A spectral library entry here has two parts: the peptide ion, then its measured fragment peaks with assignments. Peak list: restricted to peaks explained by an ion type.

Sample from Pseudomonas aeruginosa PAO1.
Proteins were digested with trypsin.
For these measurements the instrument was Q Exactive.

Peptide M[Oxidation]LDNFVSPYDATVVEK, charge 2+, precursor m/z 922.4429
233.131 : 50 <a2>; 258.145 : 9 <y2-H2O>
261.125 : 40 <b2>; 276.152 : 11 <y2>
375.223 : 33 <y3>; 376.151 : 47 <b3>
426.199 : 11 <b4-CH4SO>; 474.293 : 12 <y4>
490.194 : 14 <b4>; 609.269 : 14 <a5>
637.264 : 46 <b5>; 646.374 : 13 <y6>
761.403 : 12 <y7>; 1021.520 : 79 <y9>
1108.556 : 100 <y10>; 1207.615 : 42 <y11>
Confidence: very high

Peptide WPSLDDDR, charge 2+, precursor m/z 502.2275
159.091 : 65 <imm(W)>; 175.118 : 49 <y1>
185.092 : 6 <int PS>; 290.145 : 63 <y2>
308.138 : 23 <y5-H2O^2>; 405.169 : 25 <y3>
409.186 : 14 <y7^2>; 520.199 : 14 <y4>
633.279 : 31 <y5>; 720.313 : 57 <y6>
817.365 : 100 <y7>
Confidence: very high

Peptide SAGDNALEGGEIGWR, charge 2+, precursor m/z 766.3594
158.092 : 3 <y1-NH3>; 159.076 : 19 <b2>
159.090 : 3 <imm(W)>; 175.119 : 19 <y1>
186.087 : 3 <int NA>; 216.098 : 7 <b3>
230.076 : 6 <int DN>; 287.098 : 9 <int GDN>
301.116 : 3 <int DNA>; 313.113 : 6 <b4-H2O>
331.124 : 7 <b4>; 358.134 : 13 <int AGDN>
361.198 : 5 <y2>; 401.193 : 7 <y3-NH3>
418.219 : 21 <y3>; 427.154 : 3 <b5-H2O>
428.141 : 26 <b5-NH3>; 445.165 : 3 <b5>
498.191 : 16 <b6-H2O>; 499.178 : 20 <b6-NH3>
516.200 : 12 <b6>; 531.302 : 18 <y4>
717.364 : 13 <y6>; 774.387 : 95 <y7>
885.424 : 16 <y8-H2O>; 903.430 : 100 <y8>
1016.513 : 80 <y9>; 1087.548 : 24 <y10>
1201.586 : 14 <y11>; 1316.623 : 3 <y12>
Confidence: very high